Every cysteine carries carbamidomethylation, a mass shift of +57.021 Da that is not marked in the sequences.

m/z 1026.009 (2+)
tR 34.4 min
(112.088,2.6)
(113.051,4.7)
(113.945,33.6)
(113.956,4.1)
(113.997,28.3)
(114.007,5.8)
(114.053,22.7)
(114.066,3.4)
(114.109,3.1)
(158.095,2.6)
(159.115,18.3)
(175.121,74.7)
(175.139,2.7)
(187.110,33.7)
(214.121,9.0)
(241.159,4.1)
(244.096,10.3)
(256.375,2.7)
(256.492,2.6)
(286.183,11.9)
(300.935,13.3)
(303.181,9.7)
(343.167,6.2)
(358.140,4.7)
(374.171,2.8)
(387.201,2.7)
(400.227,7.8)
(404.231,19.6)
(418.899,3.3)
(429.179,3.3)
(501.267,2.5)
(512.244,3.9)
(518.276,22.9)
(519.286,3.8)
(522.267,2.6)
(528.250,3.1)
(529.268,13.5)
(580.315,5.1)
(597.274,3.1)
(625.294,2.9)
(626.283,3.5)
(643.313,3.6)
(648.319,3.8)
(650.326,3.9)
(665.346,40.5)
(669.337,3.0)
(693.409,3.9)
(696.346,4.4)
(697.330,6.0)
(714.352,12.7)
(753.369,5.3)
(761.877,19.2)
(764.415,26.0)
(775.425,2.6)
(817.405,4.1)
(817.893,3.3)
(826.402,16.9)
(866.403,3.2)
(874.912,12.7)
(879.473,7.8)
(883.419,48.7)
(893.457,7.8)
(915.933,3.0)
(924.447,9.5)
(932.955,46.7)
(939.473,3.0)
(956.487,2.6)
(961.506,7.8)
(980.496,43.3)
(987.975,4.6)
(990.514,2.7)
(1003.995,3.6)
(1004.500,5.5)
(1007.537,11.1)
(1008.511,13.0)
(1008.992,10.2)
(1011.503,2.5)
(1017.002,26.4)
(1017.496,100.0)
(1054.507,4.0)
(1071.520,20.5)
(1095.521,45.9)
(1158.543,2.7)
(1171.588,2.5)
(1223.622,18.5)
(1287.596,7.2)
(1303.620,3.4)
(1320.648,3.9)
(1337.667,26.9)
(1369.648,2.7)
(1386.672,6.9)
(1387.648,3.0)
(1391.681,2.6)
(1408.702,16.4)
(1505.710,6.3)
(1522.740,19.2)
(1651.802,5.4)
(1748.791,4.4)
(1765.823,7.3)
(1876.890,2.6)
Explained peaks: 175.121 is y1 +R | 303.181 is y2 +Q | 404.231 is y3 +T | 518.276 is y4 +N | 665.346 is y5 +F | 764.415 is y6 +V | 893.457 is y7 +E | 980.496 is y8 +S | 1095.521 is y9 +D | 1223.622 is y10 +K | 1337.667 is y11 +N | 669.337 is y11^2 | 1408.702 is y12 +A | 1522.740 is y13 +N | 761.877 is y13^2 | 1651.802 is y14 +E | 826.402 is y14^2 | 1765.823 is y15 +N | 883.419 is y15^2 | 932.955 is y16^2 +V | 187.110 is b2 +SV | 286.183 is b3 +V | 400.227 is b4 +N | 529.268 is b5 +E | 643.313 is b6 +N | 714.352 is b7 +A | 956.487 is b9 +NK | 1071.520 is b10 +D | 1158.543 is b11 +S | 1287.596 is b12 +E | 1386.672 is b13 +V | 874.912 is b16^2 +FNT | 1876.890 is b17 +Q | 158.095 is y1-17 | 387.201 is y3-17 | 648.319 is y5-17 | 1320.648 is y11-17 | 1391.681 is y12-17 | 1505.710 is y13-17 | 753.369 is y13-17^2 | 817.893 is y14-17^2 | 1748.791 is y15-17 | 924.447 is y16-17^2 | 512.244 is b5-17 | 626.283 is b6-17 | 696.346 is b7-18 | 697.330 is b7-17 | 939.473 is b9-17 | 1369.648 is b13-17 | 866.403 is b16-17^2 | 159.115 is a2 | 1017.002 is prec-18^2 | 1017.496 is prec-17^2 | 214.121 is internal VN | 244.096 is internal NE | 343.167 is internal VNE | 358.140 is internal NEN | 429.179 is internal NENA | 112.088 is imm. R-17
Matches:
  SVVNENANKDSEVFNTQR [99%]
Monoisotopic mass: 2049.9716 Da; Cleavages seen: 16 of 17; Measured neutral mass: 2050.003 Da; Order not fixed by the main ion series: S1-V2

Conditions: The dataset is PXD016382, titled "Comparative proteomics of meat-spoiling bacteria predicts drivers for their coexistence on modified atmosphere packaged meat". Sample conditions: material: bacterial cells; medium: meat simulation medium; time: exponential growth phase. Enzyme: trypsin. The instrument in this experiment was Q Exactive HF-X; ions were fragmented by HCD.